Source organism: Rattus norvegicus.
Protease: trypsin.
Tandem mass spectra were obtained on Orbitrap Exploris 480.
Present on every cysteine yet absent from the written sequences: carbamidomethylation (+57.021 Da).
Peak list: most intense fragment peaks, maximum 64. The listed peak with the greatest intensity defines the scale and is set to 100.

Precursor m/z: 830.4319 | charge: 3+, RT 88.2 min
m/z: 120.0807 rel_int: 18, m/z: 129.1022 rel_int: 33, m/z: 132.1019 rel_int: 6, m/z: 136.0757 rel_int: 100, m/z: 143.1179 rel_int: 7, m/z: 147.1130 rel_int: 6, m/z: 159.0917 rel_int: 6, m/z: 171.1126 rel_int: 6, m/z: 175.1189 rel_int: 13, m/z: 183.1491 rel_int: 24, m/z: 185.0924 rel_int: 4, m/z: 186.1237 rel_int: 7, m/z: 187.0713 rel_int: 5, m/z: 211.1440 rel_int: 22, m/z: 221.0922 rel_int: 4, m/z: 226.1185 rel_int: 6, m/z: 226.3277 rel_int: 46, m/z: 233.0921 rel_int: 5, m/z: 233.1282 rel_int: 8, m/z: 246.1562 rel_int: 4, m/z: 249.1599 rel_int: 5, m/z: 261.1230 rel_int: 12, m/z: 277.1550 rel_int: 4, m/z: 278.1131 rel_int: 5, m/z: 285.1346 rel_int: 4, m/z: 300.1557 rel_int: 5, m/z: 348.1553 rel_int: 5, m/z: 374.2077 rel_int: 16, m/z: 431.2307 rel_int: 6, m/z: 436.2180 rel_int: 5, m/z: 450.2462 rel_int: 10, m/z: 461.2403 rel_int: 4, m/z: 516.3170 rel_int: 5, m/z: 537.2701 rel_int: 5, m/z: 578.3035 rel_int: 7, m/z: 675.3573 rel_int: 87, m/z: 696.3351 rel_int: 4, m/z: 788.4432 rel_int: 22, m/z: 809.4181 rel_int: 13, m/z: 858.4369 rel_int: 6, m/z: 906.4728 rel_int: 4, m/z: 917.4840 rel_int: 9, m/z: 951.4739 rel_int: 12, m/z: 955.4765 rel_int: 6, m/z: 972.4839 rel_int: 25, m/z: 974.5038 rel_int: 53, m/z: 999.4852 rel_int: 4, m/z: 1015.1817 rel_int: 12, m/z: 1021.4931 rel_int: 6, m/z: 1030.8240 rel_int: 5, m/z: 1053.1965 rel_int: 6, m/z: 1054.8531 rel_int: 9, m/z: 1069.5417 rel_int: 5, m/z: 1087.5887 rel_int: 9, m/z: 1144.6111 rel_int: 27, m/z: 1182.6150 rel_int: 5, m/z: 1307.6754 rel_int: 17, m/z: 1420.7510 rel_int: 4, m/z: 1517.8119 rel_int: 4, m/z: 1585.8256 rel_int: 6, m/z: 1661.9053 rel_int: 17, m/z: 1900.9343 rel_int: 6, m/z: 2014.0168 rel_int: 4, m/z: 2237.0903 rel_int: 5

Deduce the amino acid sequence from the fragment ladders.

The precursor, m/z 830.4319 with charge state 3+, has neutral mass 2488.274 Da.

y ions, from the C-terminus, starting at water plus a proton (19.018):
y1 175.1189: +156.1011 = R
y2 246.1562: +71.0373 = A
y4 450.2462: +204.0900 = tentatively F + G, order unknown
y5 578.3035: +128.0573 = Q
y6 675.3573: +97.0538 = P
y7 788.4432: +113.0859 = L/I
y8 917.4840: +129.0408 = E
y9 974.5038: +57.0198 = G
y10 1087.5887: +113.0849 = L/I
y11 1144.6111: +57.0224 = G
y12 1307.6754: +163.0643 = Y
y13 1420.7510: +113.0756 = L/I
y14 1517.8119: +97.0609 = P
From the last y ion to the whole peptide (MH+): 971.47 = a gap of unknown composition

b ladder (N-terminus first), start = proton (1.007):
b2 221.0922: +220.0849 = tentatively G + Y, order unknown
b4 436.2180: +215.1258 = tentatively K + S, order unknown
b6 696.3351: +260.1171 = tentatively L/I + M(+15.99), or P + Y, order unknown
b7 809.4181: +113.0830 = L/I
b8 972.4839: +163.0658 = Y
b9 1069.5417: +97.0578 = P
b10 1182.6150: +113.0733 = L/I

That gives <220.0849><215.1258><260.1171>LYPLYGLGELPQ<204.0900>AR; these steps do not settle the rest. Leu and Ile weigh the same, so both are written L.

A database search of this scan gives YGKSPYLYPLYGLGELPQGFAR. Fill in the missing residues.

The gap of 220.0849 is YG, calculated 220.085.
The gap of 215.1258 is KS, calculated 215.127.
The gap of 260.1171 is PY, calculated 260.116.
The gap of 204.0900 is GF, calculated 204.090.
The whole peptide comes to 2488.279 Da, against 2488.274 measured.

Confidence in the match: 99%
Assignments:
m/z 175.12: y1 +R
m/z 246.16: y2 +A
m/z 450.25: y4 +GF
m/z 578.30: y5 +Q
m/z 675.36: y6 +P
m/z 788.44: y7 +L
m/z 917.48: y8 +E
m/z 974.50: y9 +G
m/z 1087.59: y10 +L
m/z 1144.61: y11 +G
m/z 1307.68: y12 +Y
m/z 1420.75: y13 +L
m/z 1517.81: y14 +P
m/z 221.09: b2 +YG
m/z 436.22: b4 +KS
m/z 696.34: b6 +PY
m/z 809.42: b7 +L
m/z 972.48: b8 +Y
m/z 1069.54: b9 +P
m/z 1182.62: b10 +L
m/z 143.12: internal GL-CO
m/z 171.11: internal GL
m/z 183.15: internal PL-CO
m/z 185.09: internal SP
m/z 186.12: internal GK
m/z 187.07: internal GE
m/z 211.14: internal PL
m/z 226.12: internal PQ
m/z 233.13: internal PY-CO
m/z 249.16: internal YL-CO
m/z 261.12: internal PY
m/z 277.16: internal YL
m/z 300.16: internal LGE
m/z 348.16: internal SPY
m/z 374.21: internal PYL
m/z 431.23: internal PLYG
m/z 461.24: internal SPYL
m/z 537.27: internal PYLY
m/z 120.08: imm F
m/z 136.08: imm Y